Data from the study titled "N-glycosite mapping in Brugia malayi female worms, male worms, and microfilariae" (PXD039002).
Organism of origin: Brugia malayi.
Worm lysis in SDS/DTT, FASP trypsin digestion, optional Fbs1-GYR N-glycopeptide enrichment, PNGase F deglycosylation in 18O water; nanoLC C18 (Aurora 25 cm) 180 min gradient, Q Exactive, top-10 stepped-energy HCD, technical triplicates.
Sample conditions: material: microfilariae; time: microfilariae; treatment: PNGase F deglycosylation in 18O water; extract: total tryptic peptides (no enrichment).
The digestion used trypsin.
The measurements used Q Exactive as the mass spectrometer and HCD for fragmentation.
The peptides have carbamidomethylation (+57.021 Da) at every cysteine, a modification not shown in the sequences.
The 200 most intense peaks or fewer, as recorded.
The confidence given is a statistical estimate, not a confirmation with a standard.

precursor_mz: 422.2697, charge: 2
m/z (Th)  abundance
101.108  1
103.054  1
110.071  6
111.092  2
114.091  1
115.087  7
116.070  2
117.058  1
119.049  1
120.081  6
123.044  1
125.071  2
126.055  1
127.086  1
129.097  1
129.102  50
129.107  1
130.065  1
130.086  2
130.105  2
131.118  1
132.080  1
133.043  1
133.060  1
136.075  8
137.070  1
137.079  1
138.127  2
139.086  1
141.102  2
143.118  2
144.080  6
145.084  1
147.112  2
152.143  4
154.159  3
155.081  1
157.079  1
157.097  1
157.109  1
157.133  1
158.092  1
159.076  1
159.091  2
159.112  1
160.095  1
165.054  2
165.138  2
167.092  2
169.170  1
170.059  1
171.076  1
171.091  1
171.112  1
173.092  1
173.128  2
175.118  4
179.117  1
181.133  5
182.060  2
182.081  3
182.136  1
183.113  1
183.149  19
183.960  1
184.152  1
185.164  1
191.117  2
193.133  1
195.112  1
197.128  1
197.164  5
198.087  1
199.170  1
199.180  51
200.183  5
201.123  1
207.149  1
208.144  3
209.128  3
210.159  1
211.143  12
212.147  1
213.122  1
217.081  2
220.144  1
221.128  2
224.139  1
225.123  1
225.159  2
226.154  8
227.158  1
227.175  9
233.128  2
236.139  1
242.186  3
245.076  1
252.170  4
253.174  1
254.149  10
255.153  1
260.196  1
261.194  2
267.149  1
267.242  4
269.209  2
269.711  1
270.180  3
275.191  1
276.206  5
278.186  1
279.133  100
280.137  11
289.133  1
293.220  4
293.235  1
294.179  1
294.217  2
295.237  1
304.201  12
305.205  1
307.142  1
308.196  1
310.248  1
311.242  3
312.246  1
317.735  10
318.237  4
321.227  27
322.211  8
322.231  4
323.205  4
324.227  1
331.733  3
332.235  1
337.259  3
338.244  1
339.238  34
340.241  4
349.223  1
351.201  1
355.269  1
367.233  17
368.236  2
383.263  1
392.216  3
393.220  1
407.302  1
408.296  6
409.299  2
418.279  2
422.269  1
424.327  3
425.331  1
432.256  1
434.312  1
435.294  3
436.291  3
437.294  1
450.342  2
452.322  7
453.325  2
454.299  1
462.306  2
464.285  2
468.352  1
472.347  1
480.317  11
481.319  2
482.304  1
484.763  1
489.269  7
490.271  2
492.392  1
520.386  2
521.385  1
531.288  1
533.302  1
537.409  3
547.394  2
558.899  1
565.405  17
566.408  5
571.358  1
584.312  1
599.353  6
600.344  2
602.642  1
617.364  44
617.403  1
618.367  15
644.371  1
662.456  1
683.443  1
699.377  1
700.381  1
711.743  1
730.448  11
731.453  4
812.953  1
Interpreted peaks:
m/z 182.081: y1+ +Y
m/z 279.133: y2+ +P
m/z 392.216: y3+ +L
m/z 489.269: y4+ +P
m/z 617.364: y5+ +K
m/z 730.448: y6+ +I
m/z 227.175: b2+ +LI
m/z 355.269: b3+ +K
m/z 452.322: b4+ +P
m/z 565.405: b5+ +L
m/z 662.456: b6+ +P
m/z 331.733: b6++
m/z 337.259: b3-H2O+
m/z 338.244: b3-NH3+
m/z 434.312: b4-H2O+
m/z 435.294: b4-NH3+
m/z 547.394: b5-H2O+
m/z 199.180: a2+
m/z 424.327: a4+
m/z 537.409: a5+
m/z 422.269: parent++
m/z 183.149: internal PL-CO
m/z 211.143: internal PL
m/z 226.154: internal KP
m/z 242.186: internal IK
m/z 308.196: internal PLP
m/z 339.238: internal IKP
m/z 436.291: internal KPLP
m/z 101.108: immonium K
m/z 136.075: immonium Y
m/z 137.079: immonium Y M+1
m/z 184.152: internal PL-CO M+1
m/z 200.183: a2+ M+1
m/z 212.147: internal PL M+1
m/z 227.158: internal KP M+1
m/z 280.137: y2+ M+1
m/z 332.235: b6++ M+1
m/z 340.241: internal IKP M+1
m/z 393.220: y3+ M+1
m/z 425.331: a4+ M+1
m/z 437.294: internal KPLP M+1
m/z 453.325: b4+ M+1
m/z 490.271: y4+ M+1
m/z 566.408: b5+ M+1
m/z 618.367: y5+ M+1
m/z 731.453: y6+ M+1
Plausible peptides:
1) LIKPLPY (very high, 99%)
Monoisotopic mass: 842.5266 Da; Error: -2.0 ppm; Share of listed intensity explained: 52%; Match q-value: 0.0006; Protein: Bm2468 (Bm17155, A0A0H5S1S2); Species: Brugia malayi; Observed mass: 842.525 Da; Cleavage: one end was not made by the enzyme